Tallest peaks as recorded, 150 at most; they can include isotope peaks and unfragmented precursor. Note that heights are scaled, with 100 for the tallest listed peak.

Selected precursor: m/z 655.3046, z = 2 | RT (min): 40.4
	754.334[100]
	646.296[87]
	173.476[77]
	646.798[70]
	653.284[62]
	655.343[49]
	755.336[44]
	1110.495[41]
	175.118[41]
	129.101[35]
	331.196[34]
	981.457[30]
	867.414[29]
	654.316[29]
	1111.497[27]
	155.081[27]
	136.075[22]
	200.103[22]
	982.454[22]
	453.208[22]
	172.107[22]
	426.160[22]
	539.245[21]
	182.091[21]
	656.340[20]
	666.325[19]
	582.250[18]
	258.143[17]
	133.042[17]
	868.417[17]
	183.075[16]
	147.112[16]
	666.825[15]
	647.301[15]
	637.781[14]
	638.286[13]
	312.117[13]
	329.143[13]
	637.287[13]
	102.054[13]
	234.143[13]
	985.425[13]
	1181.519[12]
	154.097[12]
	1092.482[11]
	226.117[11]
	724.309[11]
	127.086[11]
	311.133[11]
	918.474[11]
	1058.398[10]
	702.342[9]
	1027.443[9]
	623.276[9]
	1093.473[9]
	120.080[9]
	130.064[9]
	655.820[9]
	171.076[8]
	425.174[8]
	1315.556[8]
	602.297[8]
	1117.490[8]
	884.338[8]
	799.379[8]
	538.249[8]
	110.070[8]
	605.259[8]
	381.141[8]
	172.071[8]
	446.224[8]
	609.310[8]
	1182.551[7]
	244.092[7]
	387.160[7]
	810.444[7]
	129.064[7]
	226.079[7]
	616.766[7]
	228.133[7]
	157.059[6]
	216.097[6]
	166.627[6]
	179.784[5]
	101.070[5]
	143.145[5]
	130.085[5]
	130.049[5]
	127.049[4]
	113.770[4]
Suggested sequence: QAENLTAEYDR (99%)
Calculated mass: 1308.5946 Da; Precursor mass error: +0.0 ppm; Bonds covered: 9 of 10; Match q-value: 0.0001; Source protein: Endoplasmic reticulum transmembrane protein (H4Q32_007619, A0ABQ8MG87); Precursor neutral mass: 1308.595 Da
Fragment annotation:
175.118,y1
453.208,y3
582.250,y4
653.284,y5
754.334,y6
867.414,y7
981.457,y8
1110.495,y9
1181.519,y10
200.103,b2
329.143,b3
1092.482,y9-H2O
182.091,b2-H2O
183.075,b2-NH3
311.133,b3-H2O
312.117,b3-NH3
425.174,b4-H2O
426.160,b4-NH3
539.245,b5-NH3
101.070,a1
172.107,a2
646.296,prec-H2O(2+)
216.097,int. EN-CO
226.079,int. EN-H2O
228.133,int. NL
244.092,int. EN
102.054,imm E
136.075,imm Y
646.798,prec-H2O(2+) iso1
647.301,prec-H2O(2+) iso2
755.336,y6 iso1
868.417,y7 iso1
982.454,y8 iso1
1111.497,y9 iso1

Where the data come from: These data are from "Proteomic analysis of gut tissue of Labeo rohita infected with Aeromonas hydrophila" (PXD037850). The material is from Labeo rohita. The sample: material: intestine tissue; treatment: vehicle (PBS injection); time: 48 hours post infection. Peptides were produced with trypsin as the protease. Mass spectrometer Orbitrap Fusion, fragmentation HCD.